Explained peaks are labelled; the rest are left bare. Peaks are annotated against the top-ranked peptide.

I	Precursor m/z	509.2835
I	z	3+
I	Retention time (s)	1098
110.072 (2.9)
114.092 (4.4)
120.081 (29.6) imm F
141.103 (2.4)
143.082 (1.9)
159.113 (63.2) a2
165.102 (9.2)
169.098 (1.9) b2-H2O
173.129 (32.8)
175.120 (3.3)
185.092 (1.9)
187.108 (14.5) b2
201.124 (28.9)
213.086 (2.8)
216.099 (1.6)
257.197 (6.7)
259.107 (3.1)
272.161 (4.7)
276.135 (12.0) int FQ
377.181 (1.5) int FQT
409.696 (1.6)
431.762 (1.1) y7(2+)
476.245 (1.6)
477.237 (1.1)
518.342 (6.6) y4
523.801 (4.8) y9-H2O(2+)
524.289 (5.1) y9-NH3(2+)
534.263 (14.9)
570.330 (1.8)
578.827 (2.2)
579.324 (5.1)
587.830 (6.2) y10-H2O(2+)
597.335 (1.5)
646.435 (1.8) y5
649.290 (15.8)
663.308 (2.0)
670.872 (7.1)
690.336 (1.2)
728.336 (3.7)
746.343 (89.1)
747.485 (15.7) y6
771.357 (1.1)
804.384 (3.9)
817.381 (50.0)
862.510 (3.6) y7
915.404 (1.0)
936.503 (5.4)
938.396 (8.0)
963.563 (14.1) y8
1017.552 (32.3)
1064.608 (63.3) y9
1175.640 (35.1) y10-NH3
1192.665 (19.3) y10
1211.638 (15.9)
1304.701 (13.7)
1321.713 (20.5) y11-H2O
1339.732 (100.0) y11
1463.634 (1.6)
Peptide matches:
  SVFQTTDTKSKRK 99%
Mods: none
Matched intensity: 52%
Backbone bonds with an ion: 8 of 12
Protein: Short coiled-coil protein (SCOC, Q9UIL1)
Taxon: Homo sapiens
Neutral mass: 1524.829 Da
Order not shown by the fragments: S1-V2, S10-K13

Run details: The material is from Homo sapiens. Sample conditions: extract: MHC class I immunoprecipitated peptides. Peptides analyzed as is, no protease digest. Data were collected on orbitrap.